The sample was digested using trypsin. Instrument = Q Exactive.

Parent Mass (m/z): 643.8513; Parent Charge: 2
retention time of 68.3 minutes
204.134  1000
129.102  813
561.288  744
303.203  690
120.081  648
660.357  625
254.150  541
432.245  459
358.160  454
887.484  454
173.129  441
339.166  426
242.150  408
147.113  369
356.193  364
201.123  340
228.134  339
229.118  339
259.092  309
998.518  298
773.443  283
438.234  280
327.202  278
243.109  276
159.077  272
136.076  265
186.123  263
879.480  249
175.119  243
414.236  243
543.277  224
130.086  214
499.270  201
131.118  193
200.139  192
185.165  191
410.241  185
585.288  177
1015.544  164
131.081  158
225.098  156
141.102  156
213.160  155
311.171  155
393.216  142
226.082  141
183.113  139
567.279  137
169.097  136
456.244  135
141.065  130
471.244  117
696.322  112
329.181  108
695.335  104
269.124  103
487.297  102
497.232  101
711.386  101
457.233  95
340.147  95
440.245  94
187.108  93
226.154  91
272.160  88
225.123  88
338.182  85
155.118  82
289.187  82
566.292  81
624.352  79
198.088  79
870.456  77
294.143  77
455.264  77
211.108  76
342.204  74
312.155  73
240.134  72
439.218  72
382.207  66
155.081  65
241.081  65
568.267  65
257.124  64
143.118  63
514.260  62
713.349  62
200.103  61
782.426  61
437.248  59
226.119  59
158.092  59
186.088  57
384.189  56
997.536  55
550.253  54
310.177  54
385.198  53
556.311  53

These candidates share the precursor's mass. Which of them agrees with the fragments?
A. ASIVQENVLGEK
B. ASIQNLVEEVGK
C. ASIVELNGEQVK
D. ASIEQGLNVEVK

Final answer: B, ASIQNLVEEVGK. Matching b and y ions: 4 for A, 12 for B, 4 for C and 4 for D.

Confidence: 0.99
Explained peaks:
| m/z | ion |
|---|---|
| 129.102 | y1-H2O+ |
| 130.086 | y1-NH3+ |
| 131.081 | a2+ |
| 141.065 | b2-H2O+ |
| 147.113 | y1+ |
| 159.077 | b2+ |
| 186.123 | y2-H2O+ |
| 187.108 | y2-NH3+ |
| 204.134 | y2+ |
| 254.150 | b3-H2O+ |
| 272.160 | b3+ |
| 303.203 | y3+ |
| 311.171 | internal SIQ-H2O |
| 327.202 | internal NLV |
| 329.181 | internal SIQ |
| 342.204 | internal LVE |
| 356.193 | internal IQN |
| 358.160 | internal VEE |
| 382.207 | b4-H2O+ |
| 414.236 | y4-H2O+ |
| 432.245 | y4+ |
| 455.264 | internal QNLV |
| 456.244 | internal NLVE |
| 457.233 | internal VEEV |
| 471.244 | internal LVEE |
| 497.232 | b5-NH3+ |
| 499.270 | y9-H2O++ |
| 514.260 | b5+ |
| 543.277 | y5-H2O+ |
| 561.288 | y5+ |
| 660.357 | y6+ |
| 773.443 | y7+ |
| 870.456 | y8-NH3+ |
| 887.484 | y8+ |
| 997.536 | y9-H2O+ |
| 998.518 | y9-NH3+ |
| 1015.544 | y9+ |